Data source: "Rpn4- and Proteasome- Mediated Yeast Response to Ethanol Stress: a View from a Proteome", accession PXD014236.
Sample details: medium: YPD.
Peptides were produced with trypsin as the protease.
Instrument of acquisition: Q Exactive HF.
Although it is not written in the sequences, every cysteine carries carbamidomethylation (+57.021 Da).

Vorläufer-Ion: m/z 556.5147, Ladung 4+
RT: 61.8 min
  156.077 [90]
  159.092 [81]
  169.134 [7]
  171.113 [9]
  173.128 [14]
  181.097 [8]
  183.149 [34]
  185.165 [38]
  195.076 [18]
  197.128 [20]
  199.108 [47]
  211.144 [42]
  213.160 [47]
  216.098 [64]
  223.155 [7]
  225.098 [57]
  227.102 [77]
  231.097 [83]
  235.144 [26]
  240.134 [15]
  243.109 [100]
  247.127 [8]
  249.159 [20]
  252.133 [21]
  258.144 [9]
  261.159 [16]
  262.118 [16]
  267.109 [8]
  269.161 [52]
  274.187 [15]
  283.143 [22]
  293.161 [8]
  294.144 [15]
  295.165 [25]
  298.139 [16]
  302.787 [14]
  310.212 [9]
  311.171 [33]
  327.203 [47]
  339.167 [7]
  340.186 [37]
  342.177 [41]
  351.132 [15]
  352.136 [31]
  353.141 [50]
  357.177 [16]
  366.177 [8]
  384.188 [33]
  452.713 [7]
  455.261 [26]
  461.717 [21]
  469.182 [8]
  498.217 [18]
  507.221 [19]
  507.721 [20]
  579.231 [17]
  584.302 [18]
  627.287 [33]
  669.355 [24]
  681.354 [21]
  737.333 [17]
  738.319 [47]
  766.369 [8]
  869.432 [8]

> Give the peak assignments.
y1	156.077
y2	243.109
y3	342.177
y4	455.261
y5	584.302
y6	681.354
b2	258.144
b6	766.369
b8 2+	507.221
y2-H2O	225.098
b2-H2O	240.134
b8-H2O 2+	498.217
PEI internal	340.186
b8 2+ M+1	507.721

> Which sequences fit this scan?
KEIEEHCSMLGLDPEIVSH [high]

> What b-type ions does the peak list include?
b2, b6 and b8.

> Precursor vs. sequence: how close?
From the calculated m/z, 556.5160, an error of -2.3 ppm follows.